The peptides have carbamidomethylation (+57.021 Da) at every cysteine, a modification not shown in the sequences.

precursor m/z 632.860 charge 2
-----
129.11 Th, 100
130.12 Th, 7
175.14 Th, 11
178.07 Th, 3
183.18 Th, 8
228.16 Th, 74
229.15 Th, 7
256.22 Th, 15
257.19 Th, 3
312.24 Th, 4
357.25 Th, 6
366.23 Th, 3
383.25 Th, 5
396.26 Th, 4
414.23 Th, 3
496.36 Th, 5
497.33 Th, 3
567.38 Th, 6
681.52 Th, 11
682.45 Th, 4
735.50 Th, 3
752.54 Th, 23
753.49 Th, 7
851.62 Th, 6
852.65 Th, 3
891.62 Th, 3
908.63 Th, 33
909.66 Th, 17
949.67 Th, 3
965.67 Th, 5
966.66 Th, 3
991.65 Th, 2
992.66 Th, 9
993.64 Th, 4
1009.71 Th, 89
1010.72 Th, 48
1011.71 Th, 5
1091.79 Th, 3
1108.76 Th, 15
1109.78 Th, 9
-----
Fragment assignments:
129.11,a1
175.14,y1
228.16,a2
256.22,b2
312.24,y3-NH3
908.63,a10
965.67,a11
991.65,y11-H2O
992.66,y11-NH3
1009.71,y11
1010.72,y11 isotope
1091.79,y12-NH3
1108.76,y12
1109.78,y12 isotope
Candidate peptides:
1) RVATTAPAAPGPR	0.55
2) RRTFSLTEVR	0.10
3) something unlisted	0.35
More than one sequence is compatible with the scan.
Observed mass: 1263.705 Da

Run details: The sample was digested using trypsin. Peptide fragmentation: HCD. Low-resolution MS/MS; allow 0.5 m/z on fragment masses.